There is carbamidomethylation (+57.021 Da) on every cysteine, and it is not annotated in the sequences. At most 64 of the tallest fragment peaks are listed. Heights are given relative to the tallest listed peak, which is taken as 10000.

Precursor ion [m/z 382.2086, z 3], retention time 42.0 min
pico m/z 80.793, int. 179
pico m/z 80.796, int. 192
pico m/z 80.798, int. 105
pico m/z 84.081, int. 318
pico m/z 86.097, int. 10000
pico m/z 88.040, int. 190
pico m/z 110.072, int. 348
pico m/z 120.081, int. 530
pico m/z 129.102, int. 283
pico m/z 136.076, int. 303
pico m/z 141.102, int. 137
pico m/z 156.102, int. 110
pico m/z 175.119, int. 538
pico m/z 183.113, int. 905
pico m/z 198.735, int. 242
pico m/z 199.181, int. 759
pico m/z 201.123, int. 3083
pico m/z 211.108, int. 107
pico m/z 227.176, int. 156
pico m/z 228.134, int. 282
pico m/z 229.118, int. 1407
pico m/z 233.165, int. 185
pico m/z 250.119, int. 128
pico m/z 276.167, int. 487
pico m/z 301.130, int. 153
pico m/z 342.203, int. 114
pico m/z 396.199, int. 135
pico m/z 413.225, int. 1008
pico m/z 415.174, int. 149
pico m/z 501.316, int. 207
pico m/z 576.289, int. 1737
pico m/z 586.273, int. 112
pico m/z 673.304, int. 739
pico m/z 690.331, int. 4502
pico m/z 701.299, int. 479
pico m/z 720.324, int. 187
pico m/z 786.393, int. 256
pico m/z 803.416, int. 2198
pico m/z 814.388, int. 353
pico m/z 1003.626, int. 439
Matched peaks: 175.119 y(1) +R, 276.167 y(2) +T, 413.225 y(3) +H, 576.289 y(4) +Y, 690.331 y(5) +N, 803.416 y(6) +L, 229.118 b(2) +LD, 342.203 b(3) +L, 396.199 y(3)-NH3, 673.304 y(5)-NH3, 786.393 y(6)-NH3, 211.108 b(2)-H2O, 201.123 a(2), 199.181 int LL-CO, 227.176 int LL, 228.134 int LN, 301.130 int YH, 415.174 int NYH, 86.097 L/I immonium, 88.040 D immonium, 110.072 H immonium, 136.076 Y immonium
Shortlist:
1) LDLLNYHTR	confident
Modifications: none
Chemical formula: C51H81N15O15
Error: +0.3 ppm
Explained intensity: 85%
Backbone bonds with an ion: 7 of 8
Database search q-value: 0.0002
From protein: UDP-N-acetylglucosamine diphosphorylase (A0A3Q0KF45)
Species: Schistosoma mansoni
Order taken from the database: L1-D2

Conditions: Sample: Schistosoma mansoni. Recorded for this sample: material: esophageal fragment; time: adult, 45 days after mouse infection. Digestion enzyme: trypsin.